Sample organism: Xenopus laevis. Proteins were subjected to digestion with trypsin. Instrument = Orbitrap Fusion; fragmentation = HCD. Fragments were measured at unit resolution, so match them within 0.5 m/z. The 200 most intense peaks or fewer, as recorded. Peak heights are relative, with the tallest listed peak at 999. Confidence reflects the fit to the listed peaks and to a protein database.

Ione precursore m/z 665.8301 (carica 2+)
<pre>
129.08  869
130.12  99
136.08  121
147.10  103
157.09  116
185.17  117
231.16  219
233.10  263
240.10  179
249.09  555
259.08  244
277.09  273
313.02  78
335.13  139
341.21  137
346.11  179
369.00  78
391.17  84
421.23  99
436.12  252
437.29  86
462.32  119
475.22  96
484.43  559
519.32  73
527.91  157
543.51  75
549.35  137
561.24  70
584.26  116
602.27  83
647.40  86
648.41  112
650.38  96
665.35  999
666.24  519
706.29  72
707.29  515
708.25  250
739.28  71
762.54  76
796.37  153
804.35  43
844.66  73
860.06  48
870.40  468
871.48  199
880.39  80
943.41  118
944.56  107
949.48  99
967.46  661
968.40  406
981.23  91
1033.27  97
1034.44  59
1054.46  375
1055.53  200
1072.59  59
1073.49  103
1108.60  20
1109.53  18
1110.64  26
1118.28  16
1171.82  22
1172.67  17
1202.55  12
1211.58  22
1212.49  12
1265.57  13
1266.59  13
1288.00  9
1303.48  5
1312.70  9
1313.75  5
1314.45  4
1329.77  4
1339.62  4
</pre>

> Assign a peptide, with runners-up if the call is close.
EFSPYGTITSTK
P(correct): 0.99

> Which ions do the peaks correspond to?
147.10 → y1
335.13 → y3
436.12 → y4
549.35 → y5
650.38 → y6
707.29 → y7
870.40 → y8
967.46 → y9
484.43 → y9++
1054.46 → y10
527.91 → y10++
277.09 → b2
129.08 → y1-H2O
949.48 → y9-H2O
259.08 → b2-H2O
346.11 → b3-H2O
249.09 → a2
136.08 → imm Y
437.29 → y4 isotope
708.25 → y7 isotope
871.48 → y8 isotope
968.40 → y9 isotope
1055.53 → y10 isotope

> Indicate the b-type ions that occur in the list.
b2.

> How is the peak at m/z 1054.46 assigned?
m/z 1054.46 is labelled y10, which refers to the last 10 residues (SPYGTITSTK), charge 1+.